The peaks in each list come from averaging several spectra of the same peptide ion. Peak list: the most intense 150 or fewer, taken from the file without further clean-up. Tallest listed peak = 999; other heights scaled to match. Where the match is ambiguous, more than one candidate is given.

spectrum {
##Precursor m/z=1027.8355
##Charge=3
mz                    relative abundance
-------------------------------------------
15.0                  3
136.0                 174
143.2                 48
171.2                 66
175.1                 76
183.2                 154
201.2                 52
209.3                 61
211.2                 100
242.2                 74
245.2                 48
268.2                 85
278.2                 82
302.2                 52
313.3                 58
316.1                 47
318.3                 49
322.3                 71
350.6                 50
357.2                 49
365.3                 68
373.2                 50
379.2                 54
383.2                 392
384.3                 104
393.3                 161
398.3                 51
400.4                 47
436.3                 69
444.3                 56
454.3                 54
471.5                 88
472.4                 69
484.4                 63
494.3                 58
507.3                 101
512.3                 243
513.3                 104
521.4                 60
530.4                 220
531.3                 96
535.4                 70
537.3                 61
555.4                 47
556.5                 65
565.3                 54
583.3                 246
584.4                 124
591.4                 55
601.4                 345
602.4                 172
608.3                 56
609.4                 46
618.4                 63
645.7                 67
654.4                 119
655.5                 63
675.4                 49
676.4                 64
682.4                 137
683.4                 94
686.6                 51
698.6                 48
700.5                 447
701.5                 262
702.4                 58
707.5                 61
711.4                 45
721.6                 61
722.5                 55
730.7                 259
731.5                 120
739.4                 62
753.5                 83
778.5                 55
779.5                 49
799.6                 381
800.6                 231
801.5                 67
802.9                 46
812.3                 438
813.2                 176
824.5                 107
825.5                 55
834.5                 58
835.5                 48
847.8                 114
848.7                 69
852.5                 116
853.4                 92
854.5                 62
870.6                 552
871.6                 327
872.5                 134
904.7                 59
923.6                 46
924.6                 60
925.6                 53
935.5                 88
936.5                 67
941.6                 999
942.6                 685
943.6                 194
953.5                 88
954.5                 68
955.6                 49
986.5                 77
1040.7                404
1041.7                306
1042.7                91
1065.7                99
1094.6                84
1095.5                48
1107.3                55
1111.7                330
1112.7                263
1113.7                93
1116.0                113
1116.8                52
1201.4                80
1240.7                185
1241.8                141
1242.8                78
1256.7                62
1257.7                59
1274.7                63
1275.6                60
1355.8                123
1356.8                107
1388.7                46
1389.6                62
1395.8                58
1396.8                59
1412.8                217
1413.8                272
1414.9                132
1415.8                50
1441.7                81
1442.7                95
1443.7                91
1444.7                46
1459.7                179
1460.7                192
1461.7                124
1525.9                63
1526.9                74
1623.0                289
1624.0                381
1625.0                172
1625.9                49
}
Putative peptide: LGFGC[+57.0215]M[+15.9949]GLTGTYNAPLGDEAVAAVVAHAFR, 99%
Chemical formula: C136H209N37O41S2; Explained intensity: 59%; Residues the ladder does not order: L1-G2, G4-C5, G10-Y12
Peak labels: y1 (175.1), y2 (322.3), y3 (393.3), y4 (530.4), y5 (601.4), y6 (700.5), y7 (799.6), y8 (870.6), y9 (941.6), y9(2+) (471.5), y10 (1040.7), y11 (1111.7), y12 (1240.7), y13 (1355.8), y14 (1412.8), y15 (1525.9), y16 (1623.0), y16(2+) (812.3), y17(2+) (847.8), y18(2+) (904.7), y22(2+) (1116.0), b2 (171.2), b3 (318.3), b5 (535.4), b5(2+) (268.2), b6 (682.4), b7 (739.4), b8 (852.5), b9 (953.5), b12 (1274.7), b13 (1388.7), b14 (1459.7), y5-18 (583.3), y9-18 (923.6), y9-17 (924.6), y14-17 (1395.8), b8-18 (834.5), b9-18 (935.5), b12-18 (1256.7), b14-18 (1441.7), b14-17 (1442.7), a2 (143.2), a5 (507.3), a8 (824.5), y4 M+1 (531.3), y5 M+1 (602.4), y6 M+1 (701.5), y7 M+1 (800.6), y8 M+1 (871.6), b9-18 M+1 (936.5), y9 M+1 (942.6), b9 M+1 (954.5), y10 M+1 (1041.7), y11 M+1 (1112.7), y12 M+1 (1241.8), b12-18 M+1 (1257.7), b12 M+1 (1275.6), y13 M+1 (1356.8), y14-17 M+1 (1396.8), b14-17 M+1 (1443.7), b14 M+1 (1460.7), y15 M+1 (1526.9)

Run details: The material is from Zea mays. Which fragmentation method? HCD. Fragments were measured at unit resolution, so match them within 0.5 m/z.